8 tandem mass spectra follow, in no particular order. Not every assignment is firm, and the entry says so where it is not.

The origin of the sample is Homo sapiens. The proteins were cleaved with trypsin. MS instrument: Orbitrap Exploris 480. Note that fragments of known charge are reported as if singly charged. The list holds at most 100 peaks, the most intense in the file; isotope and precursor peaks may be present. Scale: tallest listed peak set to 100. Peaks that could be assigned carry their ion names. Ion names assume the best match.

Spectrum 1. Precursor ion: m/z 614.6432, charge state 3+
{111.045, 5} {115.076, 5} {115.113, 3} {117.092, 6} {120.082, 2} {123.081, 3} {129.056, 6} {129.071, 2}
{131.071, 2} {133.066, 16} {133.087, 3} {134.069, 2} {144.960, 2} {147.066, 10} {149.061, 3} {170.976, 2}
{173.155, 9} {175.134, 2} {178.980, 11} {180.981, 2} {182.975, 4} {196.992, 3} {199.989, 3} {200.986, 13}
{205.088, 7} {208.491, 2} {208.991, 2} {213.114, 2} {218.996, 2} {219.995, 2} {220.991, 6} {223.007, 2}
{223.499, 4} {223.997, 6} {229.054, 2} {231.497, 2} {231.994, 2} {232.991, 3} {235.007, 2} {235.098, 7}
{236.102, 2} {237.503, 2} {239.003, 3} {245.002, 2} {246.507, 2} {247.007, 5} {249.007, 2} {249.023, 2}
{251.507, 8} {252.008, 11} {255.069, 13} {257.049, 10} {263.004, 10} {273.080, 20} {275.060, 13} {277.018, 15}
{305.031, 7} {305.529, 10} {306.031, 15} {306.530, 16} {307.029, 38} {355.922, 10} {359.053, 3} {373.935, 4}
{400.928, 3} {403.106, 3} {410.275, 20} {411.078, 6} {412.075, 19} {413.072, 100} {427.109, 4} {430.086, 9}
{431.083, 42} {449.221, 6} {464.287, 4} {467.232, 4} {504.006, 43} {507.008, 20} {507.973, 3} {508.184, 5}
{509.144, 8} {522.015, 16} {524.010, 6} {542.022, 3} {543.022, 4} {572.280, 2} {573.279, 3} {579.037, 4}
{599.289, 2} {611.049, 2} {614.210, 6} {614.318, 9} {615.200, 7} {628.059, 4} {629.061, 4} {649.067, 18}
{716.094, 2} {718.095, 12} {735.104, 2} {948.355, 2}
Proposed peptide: no reliable match
Observed mass: 1840.908 Da

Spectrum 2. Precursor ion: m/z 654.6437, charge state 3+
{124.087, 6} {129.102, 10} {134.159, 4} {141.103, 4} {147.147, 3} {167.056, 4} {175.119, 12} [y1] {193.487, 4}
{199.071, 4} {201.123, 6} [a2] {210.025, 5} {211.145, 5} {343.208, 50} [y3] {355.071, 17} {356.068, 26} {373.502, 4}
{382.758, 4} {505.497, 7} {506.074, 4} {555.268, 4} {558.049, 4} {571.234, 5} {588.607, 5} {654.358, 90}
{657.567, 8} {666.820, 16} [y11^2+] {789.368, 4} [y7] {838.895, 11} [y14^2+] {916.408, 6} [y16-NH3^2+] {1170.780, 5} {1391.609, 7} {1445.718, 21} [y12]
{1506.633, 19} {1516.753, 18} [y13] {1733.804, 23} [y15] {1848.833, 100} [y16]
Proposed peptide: IN[Deamidated]GC[Carbamidomethyl]AIQC[Carbamidomethyl]RVTTEDPAR
Match confidence: fairly high
Observed mass: 1960.909 Da

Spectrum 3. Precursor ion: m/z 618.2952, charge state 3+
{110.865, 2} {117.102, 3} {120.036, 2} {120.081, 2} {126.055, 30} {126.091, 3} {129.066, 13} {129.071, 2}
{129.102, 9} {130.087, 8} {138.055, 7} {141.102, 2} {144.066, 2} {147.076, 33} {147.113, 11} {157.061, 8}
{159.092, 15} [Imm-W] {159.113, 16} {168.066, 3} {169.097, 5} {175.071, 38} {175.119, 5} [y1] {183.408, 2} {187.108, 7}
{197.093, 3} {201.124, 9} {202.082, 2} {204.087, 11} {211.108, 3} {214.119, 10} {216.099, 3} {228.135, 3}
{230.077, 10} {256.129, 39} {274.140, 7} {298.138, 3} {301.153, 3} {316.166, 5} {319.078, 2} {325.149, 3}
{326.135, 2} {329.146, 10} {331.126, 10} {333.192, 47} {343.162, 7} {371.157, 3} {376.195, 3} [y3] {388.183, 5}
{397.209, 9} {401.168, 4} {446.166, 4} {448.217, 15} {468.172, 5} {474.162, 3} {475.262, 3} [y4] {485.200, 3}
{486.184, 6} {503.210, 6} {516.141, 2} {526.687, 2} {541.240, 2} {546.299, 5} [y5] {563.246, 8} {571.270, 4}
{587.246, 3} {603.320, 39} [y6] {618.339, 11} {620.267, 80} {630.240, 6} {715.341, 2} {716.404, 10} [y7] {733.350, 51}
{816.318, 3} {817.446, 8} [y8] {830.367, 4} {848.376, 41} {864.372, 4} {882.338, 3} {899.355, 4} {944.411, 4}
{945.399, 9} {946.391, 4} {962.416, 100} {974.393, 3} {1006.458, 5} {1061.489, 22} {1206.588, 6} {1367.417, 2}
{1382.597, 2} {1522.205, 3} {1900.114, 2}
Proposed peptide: WTNDLGSNM[Oxidation]TIGAVNSR at M+1
Match confidence: low
Runners-up: W[Oxidation]TNDLGSNMTIGAVNSR at M+1 (very low)
These differ only in where the modification sits.
Observed mass: 1851.864 Da (M+1 peak)

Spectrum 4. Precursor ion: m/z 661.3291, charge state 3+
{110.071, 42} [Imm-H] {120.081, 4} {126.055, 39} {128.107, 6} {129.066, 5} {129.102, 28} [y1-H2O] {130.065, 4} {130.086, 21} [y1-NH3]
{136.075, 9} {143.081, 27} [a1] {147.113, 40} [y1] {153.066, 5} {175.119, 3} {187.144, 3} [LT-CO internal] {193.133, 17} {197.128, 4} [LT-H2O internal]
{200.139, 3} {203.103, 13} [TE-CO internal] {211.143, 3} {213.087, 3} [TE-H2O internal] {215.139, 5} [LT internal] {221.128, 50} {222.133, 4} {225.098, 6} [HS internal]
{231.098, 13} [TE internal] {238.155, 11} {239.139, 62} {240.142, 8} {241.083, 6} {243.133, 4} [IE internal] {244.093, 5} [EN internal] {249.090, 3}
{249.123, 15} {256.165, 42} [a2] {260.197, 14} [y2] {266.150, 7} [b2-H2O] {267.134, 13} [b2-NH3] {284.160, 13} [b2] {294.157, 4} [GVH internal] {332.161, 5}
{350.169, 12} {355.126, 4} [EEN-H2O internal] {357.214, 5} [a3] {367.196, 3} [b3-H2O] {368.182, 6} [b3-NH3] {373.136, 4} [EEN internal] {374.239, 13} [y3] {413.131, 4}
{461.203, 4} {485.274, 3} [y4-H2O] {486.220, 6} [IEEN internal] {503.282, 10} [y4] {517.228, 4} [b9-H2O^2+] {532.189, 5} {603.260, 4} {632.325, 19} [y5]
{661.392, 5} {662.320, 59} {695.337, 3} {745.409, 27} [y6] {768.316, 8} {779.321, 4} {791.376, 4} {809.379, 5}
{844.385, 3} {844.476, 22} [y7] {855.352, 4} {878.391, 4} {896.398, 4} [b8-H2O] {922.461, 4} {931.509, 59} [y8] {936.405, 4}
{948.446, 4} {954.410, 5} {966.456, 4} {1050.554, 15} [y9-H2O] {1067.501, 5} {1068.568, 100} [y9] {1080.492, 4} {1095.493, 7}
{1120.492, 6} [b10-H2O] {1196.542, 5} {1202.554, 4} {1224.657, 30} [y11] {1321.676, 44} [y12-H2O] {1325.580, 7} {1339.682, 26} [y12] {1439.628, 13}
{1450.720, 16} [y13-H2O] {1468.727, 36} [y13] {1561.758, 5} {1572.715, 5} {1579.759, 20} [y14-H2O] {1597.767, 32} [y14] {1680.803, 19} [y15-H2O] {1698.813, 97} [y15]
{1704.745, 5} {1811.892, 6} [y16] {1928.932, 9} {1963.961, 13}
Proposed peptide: [Acetyl]-QLTEEDGVHSVIEENIK
Match confidence: fairly high
Observed mass: 1980.965 Da

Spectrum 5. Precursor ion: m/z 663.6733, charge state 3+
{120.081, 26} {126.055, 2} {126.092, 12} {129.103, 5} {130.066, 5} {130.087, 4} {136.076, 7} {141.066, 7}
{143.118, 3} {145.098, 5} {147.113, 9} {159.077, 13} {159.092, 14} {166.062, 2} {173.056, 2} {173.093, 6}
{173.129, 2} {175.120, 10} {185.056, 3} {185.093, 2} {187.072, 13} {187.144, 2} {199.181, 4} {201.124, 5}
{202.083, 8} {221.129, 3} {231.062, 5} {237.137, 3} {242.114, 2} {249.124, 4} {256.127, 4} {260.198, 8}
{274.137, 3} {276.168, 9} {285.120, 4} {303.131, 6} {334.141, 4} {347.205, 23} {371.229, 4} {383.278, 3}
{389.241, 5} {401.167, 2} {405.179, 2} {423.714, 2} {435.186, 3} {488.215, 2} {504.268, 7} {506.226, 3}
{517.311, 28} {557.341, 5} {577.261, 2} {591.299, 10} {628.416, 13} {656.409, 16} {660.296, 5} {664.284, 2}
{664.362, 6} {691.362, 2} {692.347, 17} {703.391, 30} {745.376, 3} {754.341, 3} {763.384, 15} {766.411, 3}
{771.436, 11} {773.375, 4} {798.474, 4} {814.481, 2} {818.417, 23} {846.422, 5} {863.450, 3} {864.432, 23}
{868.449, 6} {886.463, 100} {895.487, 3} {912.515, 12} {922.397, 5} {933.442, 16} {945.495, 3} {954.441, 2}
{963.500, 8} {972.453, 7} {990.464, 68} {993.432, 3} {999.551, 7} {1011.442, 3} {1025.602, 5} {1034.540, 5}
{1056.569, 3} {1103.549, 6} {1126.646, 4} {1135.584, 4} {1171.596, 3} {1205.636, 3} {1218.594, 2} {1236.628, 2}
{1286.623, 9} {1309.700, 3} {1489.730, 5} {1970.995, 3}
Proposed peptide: none found
Observed mass: 1987.998 Da

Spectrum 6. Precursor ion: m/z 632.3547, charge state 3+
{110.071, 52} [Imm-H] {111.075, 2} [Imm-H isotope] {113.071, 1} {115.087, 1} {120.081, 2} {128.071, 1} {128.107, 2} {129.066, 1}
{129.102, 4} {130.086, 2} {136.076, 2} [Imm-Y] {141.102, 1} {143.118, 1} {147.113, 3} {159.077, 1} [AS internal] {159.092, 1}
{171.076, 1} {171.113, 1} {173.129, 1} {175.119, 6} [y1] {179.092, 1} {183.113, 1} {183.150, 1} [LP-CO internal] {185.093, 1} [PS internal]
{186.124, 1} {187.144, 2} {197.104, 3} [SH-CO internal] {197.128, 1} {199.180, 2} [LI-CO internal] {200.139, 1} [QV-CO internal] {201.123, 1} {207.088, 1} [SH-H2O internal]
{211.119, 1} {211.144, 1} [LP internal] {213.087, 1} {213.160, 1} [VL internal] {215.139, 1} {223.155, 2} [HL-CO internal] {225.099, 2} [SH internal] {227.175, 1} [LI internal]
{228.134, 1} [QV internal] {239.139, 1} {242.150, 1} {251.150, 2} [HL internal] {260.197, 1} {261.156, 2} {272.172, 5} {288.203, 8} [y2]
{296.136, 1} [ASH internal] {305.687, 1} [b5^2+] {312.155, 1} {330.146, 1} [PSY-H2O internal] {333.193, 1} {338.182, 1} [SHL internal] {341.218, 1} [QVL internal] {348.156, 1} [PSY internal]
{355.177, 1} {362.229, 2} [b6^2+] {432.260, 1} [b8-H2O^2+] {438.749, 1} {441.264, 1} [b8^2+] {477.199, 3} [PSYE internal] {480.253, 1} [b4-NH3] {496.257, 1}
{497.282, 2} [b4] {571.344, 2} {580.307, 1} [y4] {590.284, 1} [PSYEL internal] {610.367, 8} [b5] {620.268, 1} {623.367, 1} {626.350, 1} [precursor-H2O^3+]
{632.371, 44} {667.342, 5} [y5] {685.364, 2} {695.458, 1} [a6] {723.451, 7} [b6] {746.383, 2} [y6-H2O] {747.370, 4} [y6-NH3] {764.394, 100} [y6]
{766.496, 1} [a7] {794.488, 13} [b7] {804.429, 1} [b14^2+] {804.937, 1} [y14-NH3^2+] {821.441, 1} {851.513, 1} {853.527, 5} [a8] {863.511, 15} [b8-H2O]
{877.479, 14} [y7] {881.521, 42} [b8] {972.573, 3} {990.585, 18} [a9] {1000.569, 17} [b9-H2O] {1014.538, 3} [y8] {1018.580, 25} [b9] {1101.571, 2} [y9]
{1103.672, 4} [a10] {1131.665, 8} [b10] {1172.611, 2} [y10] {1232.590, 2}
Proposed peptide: [Acetyl]-ARQVLIASHLPSYELR
Match confidence: fairly high
Observed mass: 1894.042 Da

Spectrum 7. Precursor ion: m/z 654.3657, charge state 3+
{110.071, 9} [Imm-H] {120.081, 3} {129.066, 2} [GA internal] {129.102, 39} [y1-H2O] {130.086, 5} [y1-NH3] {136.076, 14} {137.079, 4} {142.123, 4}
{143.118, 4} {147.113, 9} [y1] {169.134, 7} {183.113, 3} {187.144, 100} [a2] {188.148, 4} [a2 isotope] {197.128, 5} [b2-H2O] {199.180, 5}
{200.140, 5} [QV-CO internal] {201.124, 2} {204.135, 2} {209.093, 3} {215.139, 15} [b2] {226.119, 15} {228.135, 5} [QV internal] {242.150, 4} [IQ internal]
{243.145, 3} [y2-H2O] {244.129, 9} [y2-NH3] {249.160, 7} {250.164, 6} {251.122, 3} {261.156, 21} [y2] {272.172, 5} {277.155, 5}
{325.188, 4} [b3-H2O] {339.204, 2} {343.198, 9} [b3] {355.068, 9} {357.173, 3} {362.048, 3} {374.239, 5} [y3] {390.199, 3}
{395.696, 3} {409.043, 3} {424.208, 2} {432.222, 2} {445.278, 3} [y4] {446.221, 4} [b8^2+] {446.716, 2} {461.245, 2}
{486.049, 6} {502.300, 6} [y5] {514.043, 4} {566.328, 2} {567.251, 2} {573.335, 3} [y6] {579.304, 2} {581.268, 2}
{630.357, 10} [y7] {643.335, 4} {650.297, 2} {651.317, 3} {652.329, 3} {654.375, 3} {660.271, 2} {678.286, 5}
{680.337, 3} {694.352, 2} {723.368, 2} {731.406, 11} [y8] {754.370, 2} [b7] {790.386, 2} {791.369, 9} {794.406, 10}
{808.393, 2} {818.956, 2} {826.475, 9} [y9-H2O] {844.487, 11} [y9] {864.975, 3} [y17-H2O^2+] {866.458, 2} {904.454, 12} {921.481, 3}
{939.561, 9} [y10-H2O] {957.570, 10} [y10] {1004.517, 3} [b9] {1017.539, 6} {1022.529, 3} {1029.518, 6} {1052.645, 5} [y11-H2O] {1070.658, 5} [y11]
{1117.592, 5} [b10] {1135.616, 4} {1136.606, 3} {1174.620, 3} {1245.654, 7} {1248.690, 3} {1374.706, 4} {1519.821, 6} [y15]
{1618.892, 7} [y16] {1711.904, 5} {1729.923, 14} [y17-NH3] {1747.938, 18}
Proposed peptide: TIQVENS[Dehydrated]HLILTGAGALNK
Match confidence: low
Runners-up: TIQVE[Dehydrated]NSHLILTGAGALNK (very low)
These differ only in where the modification sits.
Observed mass: 1960.075 Da

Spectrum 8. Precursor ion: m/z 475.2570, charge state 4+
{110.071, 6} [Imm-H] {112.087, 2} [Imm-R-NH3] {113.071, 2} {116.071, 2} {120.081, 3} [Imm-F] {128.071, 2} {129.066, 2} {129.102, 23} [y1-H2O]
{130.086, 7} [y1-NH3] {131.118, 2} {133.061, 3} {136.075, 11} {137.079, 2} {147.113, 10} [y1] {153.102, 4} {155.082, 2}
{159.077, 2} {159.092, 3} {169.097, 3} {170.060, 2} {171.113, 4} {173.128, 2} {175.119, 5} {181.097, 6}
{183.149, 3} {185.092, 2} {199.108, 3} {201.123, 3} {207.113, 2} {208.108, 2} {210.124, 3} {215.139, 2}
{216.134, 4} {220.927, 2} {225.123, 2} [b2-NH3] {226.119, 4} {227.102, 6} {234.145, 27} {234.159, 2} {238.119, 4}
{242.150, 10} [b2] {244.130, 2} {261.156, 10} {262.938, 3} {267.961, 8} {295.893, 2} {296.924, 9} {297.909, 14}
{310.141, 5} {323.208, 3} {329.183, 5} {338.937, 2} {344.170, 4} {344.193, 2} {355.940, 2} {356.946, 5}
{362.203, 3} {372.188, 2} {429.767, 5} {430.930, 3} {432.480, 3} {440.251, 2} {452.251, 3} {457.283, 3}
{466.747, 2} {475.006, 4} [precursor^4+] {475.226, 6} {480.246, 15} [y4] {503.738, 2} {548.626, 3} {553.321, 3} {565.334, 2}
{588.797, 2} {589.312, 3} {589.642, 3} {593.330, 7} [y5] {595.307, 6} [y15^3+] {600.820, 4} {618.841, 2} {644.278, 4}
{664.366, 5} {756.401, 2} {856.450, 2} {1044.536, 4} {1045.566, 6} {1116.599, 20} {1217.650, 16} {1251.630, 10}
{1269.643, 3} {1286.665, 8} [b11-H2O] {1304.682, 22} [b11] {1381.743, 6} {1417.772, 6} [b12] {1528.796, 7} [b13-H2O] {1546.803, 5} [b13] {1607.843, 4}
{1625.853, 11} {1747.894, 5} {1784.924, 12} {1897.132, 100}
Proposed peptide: LQAERNHLQDVLEGFK at M+1
Match confidence: medium
Observed mass: 1896.999 Da (M+1 peak)